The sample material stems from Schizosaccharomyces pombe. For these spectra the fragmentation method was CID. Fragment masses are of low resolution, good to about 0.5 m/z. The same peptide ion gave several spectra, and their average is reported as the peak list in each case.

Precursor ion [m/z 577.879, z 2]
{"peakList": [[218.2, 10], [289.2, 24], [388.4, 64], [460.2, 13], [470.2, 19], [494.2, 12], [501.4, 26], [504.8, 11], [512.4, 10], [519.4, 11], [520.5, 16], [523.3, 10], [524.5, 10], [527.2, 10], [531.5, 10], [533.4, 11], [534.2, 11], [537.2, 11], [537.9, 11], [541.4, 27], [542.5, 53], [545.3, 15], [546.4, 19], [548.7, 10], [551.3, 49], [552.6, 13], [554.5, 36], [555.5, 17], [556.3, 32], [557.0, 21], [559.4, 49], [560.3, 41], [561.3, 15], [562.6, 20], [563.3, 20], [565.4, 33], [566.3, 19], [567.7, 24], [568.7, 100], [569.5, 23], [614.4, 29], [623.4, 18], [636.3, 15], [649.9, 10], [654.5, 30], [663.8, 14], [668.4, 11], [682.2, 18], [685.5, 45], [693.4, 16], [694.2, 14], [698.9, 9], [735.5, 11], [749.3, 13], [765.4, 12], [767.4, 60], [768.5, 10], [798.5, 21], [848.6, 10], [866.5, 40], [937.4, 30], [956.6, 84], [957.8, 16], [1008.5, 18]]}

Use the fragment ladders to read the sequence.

Precursor at m/z 577.879 and 2+, hence neutral mass 1153.743 Da.

The y series is read from the C-terminus and starts from water plus a proton (19.018):
y2 218.2: +199.2 = possibly A + K/Q
y3 289.2: +71.0 = A
y4 388.4: +99.2 = V
y5 501.4: +113.0 = L/I
y6 614.4: +113.0 = L/I
y7 685.5: +71.1 = A
y8 798.5: +113.0 = L/I
y10 956.6: +158.1 = possibly A + S, or G + T
Taking the last y ion from MH+ leaves 198.2 = possibly P + T, or V + V

b series, N-terminal residue first, counted from a proton (1.007):
b ion 470.2: +469.2 = an unassigned stretch
b ion 541.4: +71.2 = A
b ion 654.5: +113.1 = L/I
b ion 767.4: +112.9 = L/I
b ion 866.5: +99.1 = V
b ion 937.4: +70.9 = A
b ion 1008.5: +71.1 = A
Last b ion to MH+ minus water: 128.2 = K/Q

Partial sequence: [gap 198.2][gap 158.1]LALLVAA(K/Q). Mass does not tell L from I, so L stands for either.

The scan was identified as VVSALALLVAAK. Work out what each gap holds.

Gap 198.2 -> VV (198.137)
Gap 158.1 -> SA (158.069)
Its calculated mass is 1153.743 Da, and the precursor gives 1153.743.

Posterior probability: 0.99
Labelled peaks: y2 218.2 | y3 289.2 | y4 388.4 | b5 470.2 | y5 501.4 | b6-H2O 523.3 | b6 541.4 | prec-H2O^2 568.7 | y6 614.4 | b7 654.5 | y7-NH3 668.4 | y7 685.5 | b8 767.4 | b8 13C 768.5 | y8 798.5 | b9-H2O 848.6 | b9 866.5 | b10 937.4 | y10 956.6 | b11 1008.5